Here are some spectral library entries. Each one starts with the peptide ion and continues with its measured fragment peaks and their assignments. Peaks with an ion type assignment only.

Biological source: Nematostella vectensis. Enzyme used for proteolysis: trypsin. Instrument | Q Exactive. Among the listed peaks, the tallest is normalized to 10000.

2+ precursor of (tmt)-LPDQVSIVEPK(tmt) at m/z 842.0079
(230.169) 10000 (whole tag), (473.327) 8638 (y2)
(343.253) 5835 (b1), (315.258) 3489 (a1)
(555.332) 2898 (b3), (1340.759) 2114 (y10)
(376.275) 1702 (y1), (901.552) 1678 (y6)
(602.369) 1667 (y3), (701.437) 1572 (y4)
(1210.685) 1559 (b9), (341.144) 1427 (int PDQ)
(683.389) 1090 (b4), (869.491) 1033 (b6)
(1081.642) 903 (b8), (982.573) 893 (b7)
(584.358) 892 (y3-18), (440.213) 756 (int PDQV)
(782.458) 717 (b5), (1128.680) 625 (y8)
(527.245) 470 (int PDQVS), (814.523) 468 (y5)
(1000.620) 440 (y7), (101.071) 366 (imm. Q)
(954.575) 341 (a7), (754.463) 339 (a5)
(964.565) 302 (b7-18), (851.483) 291 (b6-18)
(833.000) 281 (p-18^2), (213.086) 256 (int PD)
(640.330) 235 (int PDQVSI)
Estimated probability: 0.99

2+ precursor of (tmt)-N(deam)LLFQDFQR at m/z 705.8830
(450.244) 10000 (y3), (175.118) 8389 (y1)
(961.516) 7827 (b6), (571.363) 7729 (b3)
(120.081) 7285 (imm. F), (345.196) 7100 (b1)
(230.169) 5322 (whole tag), (1066.565) 5010 (y8)
(458.279) 4553 (b2), (718.431) 3865 (b4)
(840.396) 2264 (y6), (953.481) 2024 (y7)
(846.488) 1830 (b5), (430.285) 1738 (a2)
(276.133) 1610 (int FQ), (101.071) 1511 (imm. Q)
(391.160) 1499 (int FQD), (286.150) 1479 (y2-17)
(158.092) 1070 (y1-17), (112.087) 992 (imm. R-17)
(543.368) 874 (a3), (303.176) 818 (y2)
(244.092) 815 (int QD), (690.436) 782 (a4)
(1108.583) 778 (b7), (433.218) 777 (y3-17)
(235.107) 768 (int DF-28), (693.329) 739 (y5)
(565.271) 729 (y4), (944.488) 663 (b6-17)
(818.495) 481 (a5), (1080.588) 475 (a7)
(548.245) 414 (y4-17), (263.102) 388 (int DF)
Estimated probability: 0.99

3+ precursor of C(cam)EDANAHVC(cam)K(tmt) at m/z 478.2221
(110.071) 10000 (imm. H), (536.305) 9736 (y2)
(635.373) 6948 (y3), (133.043) 5376 (a1)
(772.431) 5298 (y4), (230.169) 3667 (whole tag)
(262.085) 3179 (a2), (376.274) 2803 (y1)
(1143.575) 1602 (y8), (209.103) 1445 (int AH)
(301.113) 1335 (int DAN), (422.238) 1214 (y5^2)
(209.139) 1210 (int HV-28), (1028.549) 1194 (y7)
(237.133) 1030 (int HV), (1254.605) 895 (y9-18)
(102.055) 861 (imm. E), (186.087) 787 (int AN)
(290.079) 771 (b2), (181.108) 566 (int AH-28)
(372.150) 537 (int DANA), (405.107) 533 (b3)
(323.145) 526 (int NAH), (394.182) 499 (int ANAH)
(470.746) 461 (y6-17^2), (1272.623) 460 (y9)
(643.210) 457 (b6-18), (843.465) 399 (y5)
(158.092) 386 (int AN-28)
Estimated probability: 0.99